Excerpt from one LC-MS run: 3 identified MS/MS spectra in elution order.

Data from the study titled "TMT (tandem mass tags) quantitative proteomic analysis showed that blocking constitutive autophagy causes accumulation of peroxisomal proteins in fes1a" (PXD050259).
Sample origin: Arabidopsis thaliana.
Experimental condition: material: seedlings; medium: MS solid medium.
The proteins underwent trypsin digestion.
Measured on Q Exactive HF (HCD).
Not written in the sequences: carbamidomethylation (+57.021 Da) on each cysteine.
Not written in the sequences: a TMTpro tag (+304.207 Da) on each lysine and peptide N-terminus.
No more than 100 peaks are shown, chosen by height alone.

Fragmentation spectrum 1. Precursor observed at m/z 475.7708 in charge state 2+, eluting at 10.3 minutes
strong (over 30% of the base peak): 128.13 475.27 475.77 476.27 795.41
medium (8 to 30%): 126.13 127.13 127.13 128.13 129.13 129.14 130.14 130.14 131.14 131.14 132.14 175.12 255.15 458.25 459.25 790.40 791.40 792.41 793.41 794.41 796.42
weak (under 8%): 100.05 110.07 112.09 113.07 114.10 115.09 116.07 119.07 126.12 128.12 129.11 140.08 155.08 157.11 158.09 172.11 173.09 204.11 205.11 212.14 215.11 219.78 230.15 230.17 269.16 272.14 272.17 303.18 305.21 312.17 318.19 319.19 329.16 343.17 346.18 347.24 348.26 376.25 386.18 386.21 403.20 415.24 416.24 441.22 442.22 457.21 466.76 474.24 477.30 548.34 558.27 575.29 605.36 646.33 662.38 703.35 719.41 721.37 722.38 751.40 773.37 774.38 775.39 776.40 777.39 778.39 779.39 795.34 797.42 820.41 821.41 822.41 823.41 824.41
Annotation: 175.12 y1 +R | 346.18 y4 +GGG | 403.20 y5 +G | 575.29 y7 +TA | 376.25 b1 +A | 548.34 b3 +TA | 605.36 b4 +G | 662.38 b5 +G | 719.41 b6 +G | 157.11 y1-H2O | 158.09 y1-NH3 | 215.11 y2-NH3 | 272.14 y3-NH3 | 329.16 y4-NH3 | 386.18 y5-NH3 | 457.21 y6-NH3 | 558.27 y7-NH3 | 348.26 a1 | 466.76 precursor-H2O 2+ | 475.77 precursor 2+ | 112.09 imm. R-NH3 | 129.11 imm. R | 305.21 tag ion | 126.12 reporter ion | 126.13 reporter ion | 127.13 reporter ion | 127.13 reporter ion | 128.12 reporter ion | 128.13 reporter ion | 128.13 reporter ion | 129.13 reporter ion | 129.14 reporter ion | 130.14 reporter ion | 130.14 reporter ion | 131.14 reporter ion | 131.14 reporter ion | 132.14 reporter ion
Candidates, best first:
* ATAGGGGR - confident

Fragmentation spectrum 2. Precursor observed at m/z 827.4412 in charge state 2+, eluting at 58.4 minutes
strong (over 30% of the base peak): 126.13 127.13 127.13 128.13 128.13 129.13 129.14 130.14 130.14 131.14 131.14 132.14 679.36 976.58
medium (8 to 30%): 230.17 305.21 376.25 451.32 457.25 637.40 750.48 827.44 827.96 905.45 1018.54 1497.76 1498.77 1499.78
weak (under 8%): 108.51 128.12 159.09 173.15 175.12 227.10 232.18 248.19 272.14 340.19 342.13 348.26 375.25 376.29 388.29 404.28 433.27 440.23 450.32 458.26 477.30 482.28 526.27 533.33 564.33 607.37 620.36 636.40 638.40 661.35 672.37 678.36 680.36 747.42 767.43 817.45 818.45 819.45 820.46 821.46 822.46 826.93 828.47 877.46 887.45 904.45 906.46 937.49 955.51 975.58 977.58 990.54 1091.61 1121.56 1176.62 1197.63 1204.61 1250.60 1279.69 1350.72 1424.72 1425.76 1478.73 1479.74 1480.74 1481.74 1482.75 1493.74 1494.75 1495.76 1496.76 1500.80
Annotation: 175.12 y1 +R | 457.25 y4 +PAN | 887.45 y8 | 1121.56 y10 +SF | 1250.60 y11 +E | 404.28 b1 +V | 533.33 b2 +E | 620.36 b3 +S | 767.43 b4 +F | 955.51 b6 +TS | 1197.63 b8 +IE | 272.14 y2-NH3 | 440.23 y4-NH3 | 937.49 b6-H2O | 376.29 a1 | 827.44 precursor 2+ | 305.21 tag ion | 126.13 reporter ion | 127.13 reporter ion | 127.13 reporter ion | 128.12 reporter ion | 128.13 reporter ion | 128.13 reporter ion | 129.13 reporter ion | 129.14 reporter ion | 130.14 reporter ion | 130.14 reporter ion | 131.14 reporter ion | 131.14 reporter ion | 132.14 reporter ion | 458.26 y4 isotope
Candidates, best first:
* VESFTSIEPANR - fairly confident
Probable second peptide in the scan: ATSDPEIWK, charge 2, m/z 827.97; its peaks: 451.32 y1 | 477.30 b2 | 564.33 b3 | 637.40 y2 | 679.36 b4 | 750.48 y3 | 905.45 b6 | 976.58 y5 | 1018.54 b7 | 1091.61 y6 | 1204.61 b8 | 1279.69 y8

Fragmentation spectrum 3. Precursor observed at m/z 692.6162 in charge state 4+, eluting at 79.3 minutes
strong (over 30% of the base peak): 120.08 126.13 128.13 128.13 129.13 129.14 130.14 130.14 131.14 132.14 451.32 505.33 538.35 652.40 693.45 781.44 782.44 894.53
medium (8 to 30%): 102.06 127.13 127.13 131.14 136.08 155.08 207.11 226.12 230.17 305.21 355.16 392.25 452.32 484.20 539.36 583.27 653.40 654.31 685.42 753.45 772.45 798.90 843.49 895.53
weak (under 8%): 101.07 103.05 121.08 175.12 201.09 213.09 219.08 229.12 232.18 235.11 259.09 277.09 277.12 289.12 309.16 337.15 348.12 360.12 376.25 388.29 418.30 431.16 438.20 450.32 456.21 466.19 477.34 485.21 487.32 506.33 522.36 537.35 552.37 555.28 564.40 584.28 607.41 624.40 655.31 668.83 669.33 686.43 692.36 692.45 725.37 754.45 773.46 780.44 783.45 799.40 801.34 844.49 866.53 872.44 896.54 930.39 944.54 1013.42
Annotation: 451.32 y1 +K | 538.35 y2 +S | 685.42 y3 +F | 772.45 y4 +S | 843.49 y5 +A | 944.54 y6 +T | 392.25 b1 +S | 505.33 b2 +I | 652.40 b3 +F | 781.44 b4 +E | 894.53 b5 +I | 754.45 y4-H2O | 487.32 b2-H2O | 477.34 a2 | 624.40 a3 | 753.45 a4 | 866.53 a5 | 155.08 internal PG | 201.09 internal AE | 207.11 internal SF-CO | 219.08 internal AM[+15.9949] | 226.12 internal PGA | 229.12 internal EV | 235.11 internal SF | 259.09 internal EE | 277.09 internal M[+15.9949]E | 277.12 internal FE | 348.12 internal AM[+15.9949]E | 355.16 internal PGAE | 484.20 internal PGAEE | 583.27 internal PGAEEV | 102.06 imm. E | 120.08 imm. F | 305.21 tag ion | 126.13 reporter ion | 127.13 reporter ion | 127.13 reporter ion | 128.13 reporter ion | 128.13 reporter ion | 129.13 reporter ion | 129.14 reporter ion | 130.14 reporter ion | 130.14 reporter ion | 131.14 reporter ion | 131.14 reporter ion | 132.14 reporter ion | 121.08 imm. F isotope | 452.32 y1 isotope | 485.21 internal PGAEE isotope | 506.33 b2 isotope | 539.36 y2 isotope | 584.28 internal PGAEEV isotope | 653.40 b3 isotope | 686.43 y3 isotope | 773.46 y4 isotope | 782.44 b4 isotope | 783.45 b4 2nd isotope | 844.49 y5 isotope | 895.53 b5 isotope | 896.54 b5 2nd isotope
Candidates, best first:
* SIFEIPGAEEVAM[+15.9949]ETASFSK - confident